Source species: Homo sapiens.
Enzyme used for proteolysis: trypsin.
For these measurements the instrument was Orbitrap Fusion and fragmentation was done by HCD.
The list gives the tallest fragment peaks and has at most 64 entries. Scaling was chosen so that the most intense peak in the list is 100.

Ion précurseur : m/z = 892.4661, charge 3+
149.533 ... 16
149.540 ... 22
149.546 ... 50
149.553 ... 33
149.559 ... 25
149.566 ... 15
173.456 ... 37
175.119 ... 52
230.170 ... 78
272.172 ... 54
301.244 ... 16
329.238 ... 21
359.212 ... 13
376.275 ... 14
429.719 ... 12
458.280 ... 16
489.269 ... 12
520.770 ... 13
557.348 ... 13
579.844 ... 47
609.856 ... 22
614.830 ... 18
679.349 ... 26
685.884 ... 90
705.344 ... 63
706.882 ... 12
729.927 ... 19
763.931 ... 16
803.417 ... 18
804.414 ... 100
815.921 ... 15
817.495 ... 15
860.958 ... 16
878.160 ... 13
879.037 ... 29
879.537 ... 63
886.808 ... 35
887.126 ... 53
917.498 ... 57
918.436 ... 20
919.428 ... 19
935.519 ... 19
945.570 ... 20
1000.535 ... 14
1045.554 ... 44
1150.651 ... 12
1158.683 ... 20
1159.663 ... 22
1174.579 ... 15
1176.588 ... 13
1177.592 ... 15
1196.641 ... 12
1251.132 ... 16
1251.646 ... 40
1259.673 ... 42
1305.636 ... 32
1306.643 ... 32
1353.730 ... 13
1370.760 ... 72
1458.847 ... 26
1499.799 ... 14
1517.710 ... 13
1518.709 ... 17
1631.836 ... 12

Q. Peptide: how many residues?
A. 19 residues.

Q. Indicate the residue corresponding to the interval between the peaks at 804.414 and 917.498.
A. It works out to 113.084, which fits leucine or isoleucine (L/I) (residue mass 113.084).

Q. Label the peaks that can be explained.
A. y1 175.119, cleaved tag 230.170, a1 301.244, b1 329.238, b2 489.269, y8(2+) 579.844, y10(2+) 685.884, b4 705.344, b5 804.414, y12(2+) 815.921, b6 917.498, y6 945.570, b7 1045.554, y8 1158.683, b8 1176.588, b8 iso1 1177.592, b18(2+) 1251.132, b9 1305.636, b9 iso1 1306.643, y10-NH3 1353.730, y10 1370.760, y11 1499.799, b11 1517.710, b11 iso1 1518.709

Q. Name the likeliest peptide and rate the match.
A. (tmt)-VC(cam)SEVLQMEPDNVNALK(tmt)DR, 99%

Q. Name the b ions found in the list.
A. b1, b2, b4, b5, b6, b7, b8, b9, b11 and b18.

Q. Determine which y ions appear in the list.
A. y1, y6, y8, y10, y11 and y12.

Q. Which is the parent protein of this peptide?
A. DnaJ homolog subfamily C member 3 (DNAJC3, Q13217), residues 328 to 346.

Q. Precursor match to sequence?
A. The error is -2.2 ppm relative to the theoretical m/z of 892.4681.